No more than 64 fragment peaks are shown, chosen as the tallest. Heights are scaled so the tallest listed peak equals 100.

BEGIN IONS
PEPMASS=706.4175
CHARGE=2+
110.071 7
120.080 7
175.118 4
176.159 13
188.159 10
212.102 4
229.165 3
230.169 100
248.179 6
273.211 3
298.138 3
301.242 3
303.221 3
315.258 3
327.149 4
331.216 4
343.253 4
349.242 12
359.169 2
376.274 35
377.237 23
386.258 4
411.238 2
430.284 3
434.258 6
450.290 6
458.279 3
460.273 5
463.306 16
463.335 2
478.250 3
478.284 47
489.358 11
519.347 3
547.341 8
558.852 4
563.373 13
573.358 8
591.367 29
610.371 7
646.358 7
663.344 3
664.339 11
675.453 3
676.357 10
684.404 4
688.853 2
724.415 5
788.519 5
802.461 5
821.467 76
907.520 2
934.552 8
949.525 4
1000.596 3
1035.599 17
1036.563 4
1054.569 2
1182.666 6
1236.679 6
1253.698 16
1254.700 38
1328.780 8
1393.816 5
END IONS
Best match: [+229.1629]-FTLPNFSK[+229.1629]
Assignment confidence: confident, 99%
Calculated monoisotopic mass: 1410.8277 Da
Cleavages seen: 7 of 7
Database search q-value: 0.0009
Source protein: Ubiquitin carboxyl-terminal hydrolase 7 (NEMVEDRAFT_v1g172482, A7SNG8)
Protein positions: 55-62
Neutral mass: 1410.820 Da
Annotated peaks: intact tag 230.169 | y(5) 821.467 | b(2) 478.284 | y(1) 376.274 | b(3) 591.367 | b(1) 377.237 | y(7) 1035.599 | y(2) 463.306 | a(3) 563.373 | a(1) 349.242 | y(6) 934.552 | b(3)-18 573.358 | y(3) 610.371 | immonium F 120.080 | a(2) 450.290 | b(2)-18 460.273 | y(4) 724.415 | b(5) 802.461 | int PN 212.102 | b(7) 1036.563 | b(6) 949.525 | int PNF 359.169 | y(5)^2 411.238

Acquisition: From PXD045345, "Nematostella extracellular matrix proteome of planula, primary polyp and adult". The biological material was derived from Nematostella vectensis. Experimental condition: material: decellularized mesoglea (extracellular matrix). Proteolysis was carried out with trypsin. The instrument in this experiment was Q Exactive.